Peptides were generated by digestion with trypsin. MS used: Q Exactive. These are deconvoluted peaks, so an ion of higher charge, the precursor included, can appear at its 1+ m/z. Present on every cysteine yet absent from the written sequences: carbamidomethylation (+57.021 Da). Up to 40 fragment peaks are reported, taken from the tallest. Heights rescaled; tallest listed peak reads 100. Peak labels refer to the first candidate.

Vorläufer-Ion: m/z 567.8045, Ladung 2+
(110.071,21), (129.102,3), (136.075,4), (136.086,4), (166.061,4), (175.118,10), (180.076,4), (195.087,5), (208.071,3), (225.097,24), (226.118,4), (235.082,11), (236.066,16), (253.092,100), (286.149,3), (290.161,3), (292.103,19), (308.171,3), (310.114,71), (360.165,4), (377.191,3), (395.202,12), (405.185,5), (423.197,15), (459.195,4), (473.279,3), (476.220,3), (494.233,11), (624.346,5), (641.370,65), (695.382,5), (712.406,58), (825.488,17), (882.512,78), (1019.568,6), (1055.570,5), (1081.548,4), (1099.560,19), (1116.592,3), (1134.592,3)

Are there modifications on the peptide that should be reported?
No modification to report.

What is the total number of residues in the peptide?
The peptide is 12 residues long.

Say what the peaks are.
253.092 b2, 882.512 y10, 310.114 b3, 641.370 y7, 712.406 y8, 225.097 a2, 110.071 immonium H, 292.103 b3-H2O, 825.488 y9, 423.197 b4, 395.202 a4, 235.082 b2-H2O, 494.233 b5, 175.118 y1, 1019.568 y11, 405.185 b4-H2O, 195.087 int(HG), 695.382 y8-NH3, 624.346 y7-NH3, 226.118 int(PAG), 1134.592 precursor, 473.279 y5, 476.220 b5-H2O, 286.149 y3-NH3, 308.171 int(HGI)

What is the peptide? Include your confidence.
DHGIAPAGLGAR
Assignment confidence: secure

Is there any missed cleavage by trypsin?
Missed sites: 0.

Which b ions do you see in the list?
b2, b3, b4 and b5.